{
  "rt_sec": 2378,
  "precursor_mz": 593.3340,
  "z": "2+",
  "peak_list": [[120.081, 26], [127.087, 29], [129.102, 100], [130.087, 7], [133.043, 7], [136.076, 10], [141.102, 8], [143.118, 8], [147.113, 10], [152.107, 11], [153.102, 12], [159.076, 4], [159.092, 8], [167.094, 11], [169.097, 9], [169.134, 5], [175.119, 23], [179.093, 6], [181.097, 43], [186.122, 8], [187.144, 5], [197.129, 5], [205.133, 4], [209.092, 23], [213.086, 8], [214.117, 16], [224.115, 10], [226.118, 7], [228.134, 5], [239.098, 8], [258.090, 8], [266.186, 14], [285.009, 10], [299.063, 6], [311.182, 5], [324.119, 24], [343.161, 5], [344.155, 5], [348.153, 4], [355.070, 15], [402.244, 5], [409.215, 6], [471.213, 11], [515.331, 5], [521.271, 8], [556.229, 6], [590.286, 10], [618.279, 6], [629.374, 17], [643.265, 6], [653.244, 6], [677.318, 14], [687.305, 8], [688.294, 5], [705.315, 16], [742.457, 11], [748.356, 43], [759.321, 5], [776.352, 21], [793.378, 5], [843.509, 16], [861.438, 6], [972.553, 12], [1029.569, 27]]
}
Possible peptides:
1. [Carbamidomethyl]-VGETLNLNLR [85%]
2. anything else [15%]
Mods: carbamidomethylation on the N-terminus
Elemental formula: C50H88N16O17
Calculated monoisotopic mass: 1184.6513 Da
Precursor error: +1.8 ppm
Measured neutral mass: 1184.653 Da
Order not fixed by the main ion series: N8-L9
Labelled peaks: 175.12 is y1, 402.24 is y3, 515.33 is y4, 629.37 is y5, 742.46 is y6, 843.51 is y7, 972.55 is y8, 1029.57 is y9, 214.12 is b2, 343.16 is b3, 129.10 is a1, 186.12 is a2

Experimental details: Protease used: trypsin. Acquisition: HCD on Q Exactive HF.